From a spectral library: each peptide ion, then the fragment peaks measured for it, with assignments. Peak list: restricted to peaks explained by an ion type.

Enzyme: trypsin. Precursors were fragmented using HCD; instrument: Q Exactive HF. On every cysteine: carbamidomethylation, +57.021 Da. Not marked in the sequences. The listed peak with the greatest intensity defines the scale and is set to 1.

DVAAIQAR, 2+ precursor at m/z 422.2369
```
72.081;0.303 <imm. V>,
84.045;0.093 <imm. Q-NH3>,
86.097;0.324 <imm. L/I>,
88.040;0.068 <a1>,
101.071;0.083 <imm. Q>,
158.092;0.033 <y1-NH3>,
175.119;0.137 <y1>,
187.107;1.000 <a2>,
215.102;0.278 <b2>,
242.149;0.040 <internal IQ>,
246.155;0.039 <y2>,
286.138;0.091 <b3>,
357.185;0.042 <y3-NH3>,
374.212;0.090 <y3>,
487.299;0.150 <y4>,
558.334;0.168 <y5>,
629.372;0.406 <y6>
```
Conf.: 0.99